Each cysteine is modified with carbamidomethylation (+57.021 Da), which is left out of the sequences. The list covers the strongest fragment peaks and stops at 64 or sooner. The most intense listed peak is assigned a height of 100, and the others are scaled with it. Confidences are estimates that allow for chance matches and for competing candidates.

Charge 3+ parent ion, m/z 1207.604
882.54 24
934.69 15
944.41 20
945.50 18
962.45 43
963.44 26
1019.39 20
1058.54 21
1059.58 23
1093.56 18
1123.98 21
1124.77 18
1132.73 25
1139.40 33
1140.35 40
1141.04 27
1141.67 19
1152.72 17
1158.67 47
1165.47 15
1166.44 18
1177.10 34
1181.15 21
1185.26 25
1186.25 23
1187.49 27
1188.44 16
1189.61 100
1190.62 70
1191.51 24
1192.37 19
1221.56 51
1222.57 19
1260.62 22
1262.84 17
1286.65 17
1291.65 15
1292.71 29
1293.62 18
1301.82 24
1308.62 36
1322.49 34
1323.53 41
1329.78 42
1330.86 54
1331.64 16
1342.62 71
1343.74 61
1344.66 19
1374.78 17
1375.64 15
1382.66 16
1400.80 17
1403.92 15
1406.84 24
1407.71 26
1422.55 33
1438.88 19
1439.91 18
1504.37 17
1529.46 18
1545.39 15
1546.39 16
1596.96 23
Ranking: no reliable match
Precursor neutral mass: 3619.790 Da

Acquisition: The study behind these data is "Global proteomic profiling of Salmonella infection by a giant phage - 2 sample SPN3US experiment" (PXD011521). Digested with trypsin. Data were collected on LTQ Orbitrap Velos. The fragment scans are low resolution (about ±0.5 m/z).